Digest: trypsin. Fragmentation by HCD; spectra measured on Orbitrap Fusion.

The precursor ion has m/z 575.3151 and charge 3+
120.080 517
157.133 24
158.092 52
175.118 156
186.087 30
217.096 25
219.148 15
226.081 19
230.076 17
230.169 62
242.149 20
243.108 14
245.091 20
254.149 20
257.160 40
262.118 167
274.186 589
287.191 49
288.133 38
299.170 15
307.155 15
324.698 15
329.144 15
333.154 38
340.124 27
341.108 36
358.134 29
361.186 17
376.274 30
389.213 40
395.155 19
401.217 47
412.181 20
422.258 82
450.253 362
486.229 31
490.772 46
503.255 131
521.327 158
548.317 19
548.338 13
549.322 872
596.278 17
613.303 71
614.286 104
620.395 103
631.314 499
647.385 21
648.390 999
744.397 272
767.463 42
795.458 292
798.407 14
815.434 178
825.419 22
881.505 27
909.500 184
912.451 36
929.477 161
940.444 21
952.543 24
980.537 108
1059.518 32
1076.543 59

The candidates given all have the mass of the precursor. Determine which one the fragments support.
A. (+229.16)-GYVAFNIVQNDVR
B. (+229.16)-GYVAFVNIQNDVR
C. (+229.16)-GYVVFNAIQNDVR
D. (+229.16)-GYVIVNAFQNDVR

C
Ion types: b and y; matched: 8 for A, 10 for B, 16 for C and 8 for D.

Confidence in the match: 99%
Labelled peaks: 175.118 is y1+; 274.186 is y2+; 389.213 is y3+; 503.255 is y4+; 631.314 is y5+; 744.397 is y6+; 815.434 is y7+; 929.477 is y8+; 1076.543 is y9+; 287.191 is b1+; 450.253 is b2+; 549.322 is b3+; 648.390 is b4+; 795.458 is b5+; 909.500 is b6+; 980.537 is b7+; 158.092 is y1-NH3+; 257.160 is y2-NH3+; 486.229 is y4-NH3+; 613.303 is y5-H2O+; 614.286 is y5-NH3+; 307.155 is y5-H2O++; 798.407 is y7-NH3+; 912.451 is y8-NH3+; 1059.518 is y9-NH3+; 422.258 is a2+; 521.327 is a3+; 620.395 is a4+; 767.463 is a5+; 881.505 is a6+; 952.543 is a7+; 186.087 is int NA; 230.076 is int ND; 242.149 is int IQ; 243.108 is int QN; 262.118 is int FN; 299.170 is int NAI; 329.144 is int NDV; 333.154 is int FNA; 358.134 is int QND; 361.186 is int VFN; 120.080 is imm. F; 230.169 is whole tag